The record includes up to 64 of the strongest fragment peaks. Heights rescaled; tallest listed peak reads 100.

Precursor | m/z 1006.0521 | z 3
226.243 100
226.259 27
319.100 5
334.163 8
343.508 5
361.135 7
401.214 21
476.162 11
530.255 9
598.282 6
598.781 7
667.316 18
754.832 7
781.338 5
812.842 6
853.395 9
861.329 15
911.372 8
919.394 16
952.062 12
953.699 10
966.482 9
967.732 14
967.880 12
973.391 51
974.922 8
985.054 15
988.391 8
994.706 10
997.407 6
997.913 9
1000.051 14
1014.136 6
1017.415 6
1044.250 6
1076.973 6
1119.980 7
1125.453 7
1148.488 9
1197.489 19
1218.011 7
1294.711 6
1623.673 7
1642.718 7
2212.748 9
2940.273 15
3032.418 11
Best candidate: TGSDDM(+15.99)GSSEVNVDES(+79.97)DNDLWHEPER
Certainty: 0.99
PTMs: oxidation on M6 and phosphorylation on S16
Elemental formula: C117H175N34O56PS
Calculated monoisotopic mass: 3015.1349 Da
Bonds covered: 13 of 25
Order not shown by the fragments: T1-D4, G7-S8, S9-E10, N12-V13, D14-D17, N18-D19, P24-R26
Assigned peaks:
334.163 → y5++
361.135 → b4
401.214 → y3
476.162 → b5
530.255 → y4
598.282 → y9++
598.781 → y9++ iso1
667.316 → y5
754.832 → y12-H3PO4++
853.395 → y6
861.329 → y13++
966.482 → y7
967.880 → y15++
973.391 → prec-H3PO4+++
1000.051 → prec-H2O+++
1017.415 → y16++
1119.980 → y19-H3PO4++
1125.453 → y18++
1148.488 → y20-H3PO4++
1197.489 → y20++
1623.673 → y13-H3PO4

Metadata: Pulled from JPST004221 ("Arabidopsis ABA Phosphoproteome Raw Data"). Organism(s): Arabidopsis thaliana. Experimental condition: strain: Col-0; genotype: wild type; material: root; treatment: abscisic acid (ABA); dose: 50 µM; time: 0 min; extract: phosphopeptide enrichment (HAMMOC). Protease used: trypsin. How were the spectra acquired? On Q Exactive, using HCD.